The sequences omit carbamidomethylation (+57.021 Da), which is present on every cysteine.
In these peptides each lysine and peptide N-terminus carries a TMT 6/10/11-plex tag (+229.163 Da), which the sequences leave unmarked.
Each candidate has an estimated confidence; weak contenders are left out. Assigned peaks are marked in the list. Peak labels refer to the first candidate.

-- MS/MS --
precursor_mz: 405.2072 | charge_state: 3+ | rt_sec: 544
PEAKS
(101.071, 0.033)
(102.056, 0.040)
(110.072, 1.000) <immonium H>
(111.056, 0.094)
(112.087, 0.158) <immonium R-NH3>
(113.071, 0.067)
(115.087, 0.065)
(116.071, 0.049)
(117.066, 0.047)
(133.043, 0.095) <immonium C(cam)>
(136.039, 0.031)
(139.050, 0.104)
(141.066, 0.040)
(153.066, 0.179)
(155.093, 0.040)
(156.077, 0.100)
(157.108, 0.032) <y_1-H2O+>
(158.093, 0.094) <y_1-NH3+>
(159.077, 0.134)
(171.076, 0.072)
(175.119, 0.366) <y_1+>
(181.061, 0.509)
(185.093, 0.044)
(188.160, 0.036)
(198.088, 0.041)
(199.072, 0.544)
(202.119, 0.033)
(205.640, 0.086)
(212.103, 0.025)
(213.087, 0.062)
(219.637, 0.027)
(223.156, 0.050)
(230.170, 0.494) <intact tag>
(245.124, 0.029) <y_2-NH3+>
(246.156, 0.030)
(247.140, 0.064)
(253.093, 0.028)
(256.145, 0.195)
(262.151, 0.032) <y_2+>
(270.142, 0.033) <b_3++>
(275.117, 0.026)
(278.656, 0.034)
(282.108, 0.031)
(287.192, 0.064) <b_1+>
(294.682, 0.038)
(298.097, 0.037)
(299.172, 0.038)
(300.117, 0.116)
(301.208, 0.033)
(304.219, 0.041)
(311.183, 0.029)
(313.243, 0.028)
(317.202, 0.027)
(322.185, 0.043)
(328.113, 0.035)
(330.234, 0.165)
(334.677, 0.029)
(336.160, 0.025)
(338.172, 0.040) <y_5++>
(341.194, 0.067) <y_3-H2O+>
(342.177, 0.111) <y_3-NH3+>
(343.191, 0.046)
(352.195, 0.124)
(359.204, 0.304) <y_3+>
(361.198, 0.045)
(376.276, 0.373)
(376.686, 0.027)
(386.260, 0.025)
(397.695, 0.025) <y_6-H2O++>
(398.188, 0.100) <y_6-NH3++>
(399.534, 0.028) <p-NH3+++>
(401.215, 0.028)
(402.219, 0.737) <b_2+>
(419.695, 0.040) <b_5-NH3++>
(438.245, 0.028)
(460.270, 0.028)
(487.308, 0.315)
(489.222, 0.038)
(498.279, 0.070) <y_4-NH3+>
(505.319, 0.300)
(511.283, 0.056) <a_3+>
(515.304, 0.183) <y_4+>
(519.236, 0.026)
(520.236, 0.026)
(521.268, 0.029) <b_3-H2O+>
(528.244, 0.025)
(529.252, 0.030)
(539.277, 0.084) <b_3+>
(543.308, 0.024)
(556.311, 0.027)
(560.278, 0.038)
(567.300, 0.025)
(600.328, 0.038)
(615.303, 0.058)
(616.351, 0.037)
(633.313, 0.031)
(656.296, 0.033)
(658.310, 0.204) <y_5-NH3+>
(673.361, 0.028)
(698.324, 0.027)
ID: GDHCRPSR (confidence 0.99)
Mods: only the fixed ones; Formula: C45[13C]4H81N18[15N]O15S; Calculated mass: 1212.5985 Da; Intensity explained: 45%; Bonds covered: 7 of 7; Protein match: SAFB-like transcription modulator (Sltm, Q8CH25); Location: 564-571; Species: Mus musculus; Neutral mass: 1212.600 Da; Stretches of unproven order: none

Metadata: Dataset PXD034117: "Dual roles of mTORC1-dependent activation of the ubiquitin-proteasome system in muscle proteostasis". Material from Mus musculus was analysed. The sample: material: skeletal muscle. Enzymatic digestion was performed using trypsin. The instrument in this experiment was Q Exactive HF.